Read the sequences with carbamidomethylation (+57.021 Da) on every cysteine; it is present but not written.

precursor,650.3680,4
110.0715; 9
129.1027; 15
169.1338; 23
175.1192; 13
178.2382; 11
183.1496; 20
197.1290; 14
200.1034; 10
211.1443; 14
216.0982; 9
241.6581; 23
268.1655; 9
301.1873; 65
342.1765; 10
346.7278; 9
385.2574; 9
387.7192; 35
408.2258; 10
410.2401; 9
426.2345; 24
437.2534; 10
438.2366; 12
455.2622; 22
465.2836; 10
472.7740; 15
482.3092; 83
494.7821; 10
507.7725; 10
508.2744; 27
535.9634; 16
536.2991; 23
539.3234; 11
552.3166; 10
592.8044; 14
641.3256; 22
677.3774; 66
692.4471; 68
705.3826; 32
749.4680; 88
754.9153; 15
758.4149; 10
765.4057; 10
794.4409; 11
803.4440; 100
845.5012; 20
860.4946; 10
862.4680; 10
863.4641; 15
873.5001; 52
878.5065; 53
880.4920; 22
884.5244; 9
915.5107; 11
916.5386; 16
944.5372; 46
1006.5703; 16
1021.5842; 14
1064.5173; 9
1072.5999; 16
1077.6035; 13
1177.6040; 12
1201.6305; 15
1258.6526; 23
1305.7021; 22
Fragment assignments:
301.1873  y3+ +PGK
884.5244  y8+
1021.5842  y9+ +H
705.3826  y13++
754.9153  y14++ +V
803.4440  y15++ +P
535.9634  y15+++
1072.5999  y20++
342.1765  b4+
455.2622  b5+ +L
552.3166  b6+ +P
880.4920  b9+ +LSQ
794.4409  y15-H2O++
915.5107  y17-NH3++
437.2534  b5-H2O+
438.2366  b5-NH3+
862.4680  b9-H2O+
863.4641  b9-NH3+
129.1027  a2+
426.2345  internal PLSQ
539.3234  internal PLSQI
110.0715  immonium H
536.2991  y15+++ iso1
Leading candidate: VGNALPLSQIPVGTMVHNVELKPGK
ID confidence: probable
Mods: none
Chemical formula: C116H196N32O33S
Calculated mass: 2597.4363 Da
Precursor error: +2.5 ppm
Share of listed intensity explained: 34%
From protein: Large ribosomal subunit protein uL2 (rplB, Q2RFQ0)
Protein positions: 126-150
Taxon: Moorella thermoacetica
Order taken from the database: V1-A4, L7-Q9, G13-V16, N18-K22, P23-K25
Further peaks fit a co-eluting peptide: YRPFLPVAQEGPLPPLR [z=3] - y1+ 175.1192, y3+ 385.2574, y4+ 482.3092, b5+ 677.3774, y6+ 692.4471, y7+ 749.4680, b7+ 873.5001, y8+ 878.5065, b8+ 944.5372, y9+ 1006.5703, y10+ 1077.6035, b10+ 1201.6305, b11+ 1258.6526

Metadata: Origin (species): Moorella thermoacetica ATCC 39073. Experimental condition: strain: ATCC 39073. Proteolysis was carried out with trypsin. Instrument: Orbitrap Fusion Lumos (fragmentation by HCD).